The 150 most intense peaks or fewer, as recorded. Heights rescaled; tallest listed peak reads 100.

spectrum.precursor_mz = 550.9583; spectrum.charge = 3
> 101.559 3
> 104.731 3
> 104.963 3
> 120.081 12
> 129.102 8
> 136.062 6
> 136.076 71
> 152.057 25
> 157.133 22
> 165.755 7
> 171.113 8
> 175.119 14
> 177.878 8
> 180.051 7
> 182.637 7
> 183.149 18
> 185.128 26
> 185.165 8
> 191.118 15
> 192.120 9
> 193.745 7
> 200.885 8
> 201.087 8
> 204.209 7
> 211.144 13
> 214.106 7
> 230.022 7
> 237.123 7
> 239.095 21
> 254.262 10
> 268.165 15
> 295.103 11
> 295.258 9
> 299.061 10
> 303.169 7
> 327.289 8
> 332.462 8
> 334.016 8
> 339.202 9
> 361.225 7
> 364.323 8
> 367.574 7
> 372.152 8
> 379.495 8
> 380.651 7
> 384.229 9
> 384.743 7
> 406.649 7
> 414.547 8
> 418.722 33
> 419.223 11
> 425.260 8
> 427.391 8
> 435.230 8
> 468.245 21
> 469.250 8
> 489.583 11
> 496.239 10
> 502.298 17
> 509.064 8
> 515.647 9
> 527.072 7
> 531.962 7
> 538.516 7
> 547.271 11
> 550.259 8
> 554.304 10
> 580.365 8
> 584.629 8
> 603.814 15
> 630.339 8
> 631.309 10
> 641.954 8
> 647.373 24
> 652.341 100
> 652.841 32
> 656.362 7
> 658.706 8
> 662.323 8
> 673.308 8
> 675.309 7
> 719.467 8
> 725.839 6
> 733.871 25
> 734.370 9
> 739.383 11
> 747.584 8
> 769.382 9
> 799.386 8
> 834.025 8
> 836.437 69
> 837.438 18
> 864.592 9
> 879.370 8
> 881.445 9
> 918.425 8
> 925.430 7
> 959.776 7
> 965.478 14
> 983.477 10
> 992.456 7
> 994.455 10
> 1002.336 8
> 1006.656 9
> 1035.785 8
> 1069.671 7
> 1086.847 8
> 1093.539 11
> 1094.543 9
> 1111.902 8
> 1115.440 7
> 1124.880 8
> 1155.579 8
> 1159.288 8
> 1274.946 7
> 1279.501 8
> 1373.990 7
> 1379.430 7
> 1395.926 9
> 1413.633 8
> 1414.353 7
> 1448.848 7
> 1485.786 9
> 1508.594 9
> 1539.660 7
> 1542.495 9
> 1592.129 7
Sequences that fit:
  IAYPLGAEPGQELHR (99%)
PTMs: none; Molecular formula: C74H115N21O22; Mass error: +0.3 ppm; Cleavages seen: 10 of 14; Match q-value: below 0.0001; Observed mass: 1649.853 Da
Peak assignments:
136.08,immonium Y
157.13,a2
175.12,y1
185.13,b2
268.17,internal-PLG
339.20,internal-PLGA
418.72,y7(2+)
419.22,y7(2+) M+1
425.26,y3
435.23,y12(3+)
468.25,internal-PLGAE
469.25,internal-PLGAE M+1
489.58,y13(3+)
547.27,y10(2+)
554.30,y4
603.81,y11(2+)
652.34,y12(2+)
652.84,y12(2+) M+1
662.32,internal-PGQELH
733.87,y13(2+)
734.37,y13(2+) M+1
739.38,y6
836.44,y7
837.44,y7 M+1
965.48,y8
1093.54,y10
1094.54,y10 M+1

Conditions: The sample material stems from Chlamydomonas reinhardtii. Conditions of this sample: material: soluble secretome of mating gametes; extract: SDS-PAGE gel slice, tryptic digest. Proteins were subjected to digestion with trypsin. The instrument used was Orbitrap Fusion.